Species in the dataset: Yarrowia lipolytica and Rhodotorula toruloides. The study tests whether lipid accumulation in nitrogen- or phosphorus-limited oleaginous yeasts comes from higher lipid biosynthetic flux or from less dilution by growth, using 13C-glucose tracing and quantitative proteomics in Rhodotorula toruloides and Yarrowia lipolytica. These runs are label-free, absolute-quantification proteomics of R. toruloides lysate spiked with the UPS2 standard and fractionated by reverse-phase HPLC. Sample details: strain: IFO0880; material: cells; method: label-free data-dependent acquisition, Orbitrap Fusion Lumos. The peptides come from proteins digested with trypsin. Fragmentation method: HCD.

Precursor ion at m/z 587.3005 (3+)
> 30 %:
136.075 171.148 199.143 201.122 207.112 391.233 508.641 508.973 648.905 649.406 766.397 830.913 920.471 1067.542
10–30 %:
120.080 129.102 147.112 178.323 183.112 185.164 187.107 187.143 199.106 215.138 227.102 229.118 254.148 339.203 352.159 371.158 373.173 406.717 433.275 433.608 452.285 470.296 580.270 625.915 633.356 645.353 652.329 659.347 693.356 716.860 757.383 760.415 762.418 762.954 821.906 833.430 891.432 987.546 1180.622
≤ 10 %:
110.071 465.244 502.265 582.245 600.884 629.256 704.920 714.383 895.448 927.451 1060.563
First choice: VEVDHIFSAEIEPFK, probability 0.99
Modified residues: none; Calculated monoisotopic mass: 1758.8829 Da; Mass error: -1.8 ppm; Bond coverage: 11 of 14; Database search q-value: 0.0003; Order not fixed by the main ion series: A9-E10, I11-E12, P13-F14
Matched peaks: Imm-H (110.07), Imm-F (120.08), y1-H2O (129.10), y1 (147.11), int. EP-CO (199.11), a2 (201.12), int. EP (227.10), b2 (229.12), int. VDH (352.16), y3 (391.23), int. VDHI (465.24), y4-H2O (502.27), b5 (580.27), y5 (633.36), y11^2 (659.35), b6 (693.36), y12^2 (716.86), y13-H2O^2 (757.38), y13^2 (766.40), y14-H2O^2 (821.91), y14^2 (830.91), y7 (833.43), y8 (920.47), b8 (927.45), y9 (1067.54), y10 (1180.62)